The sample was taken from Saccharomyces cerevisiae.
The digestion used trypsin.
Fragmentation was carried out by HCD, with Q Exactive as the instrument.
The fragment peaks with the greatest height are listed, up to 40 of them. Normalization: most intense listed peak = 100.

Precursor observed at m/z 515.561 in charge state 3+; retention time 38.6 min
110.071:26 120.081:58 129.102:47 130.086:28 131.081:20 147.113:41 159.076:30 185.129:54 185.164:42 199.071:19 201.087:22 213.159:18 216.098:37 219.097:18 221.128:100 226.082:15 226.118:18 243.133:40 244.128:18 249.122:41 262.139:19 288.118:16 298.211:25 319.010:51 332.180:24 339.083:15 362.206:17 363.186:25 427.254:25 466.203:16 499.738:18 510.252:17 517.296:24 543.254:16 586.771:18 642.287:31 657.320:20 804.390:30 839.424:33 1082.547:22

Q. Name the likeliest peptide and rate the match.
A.
* NEESSGHFFFTDK - 0.99

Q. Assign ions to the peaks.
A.
* 110.071 = Imm-H
* 120.081 = Imm-F
* 129.102 = y1-H2O
* 130.086 = y1-NH3
* 147.113 = y1
* 216.098 = a2
* 226.082 = b2-H2O
* 244.128 = y2-H2O
* 262.139 = y2
* 363.186 = y3
* 499.738 = y8++
* 510.252 = y4
* 543.254 = y9++
* 586.771 = y10++
* 642.287 = y11-H2O++
* 657.320 = y5
* 804.390 = y6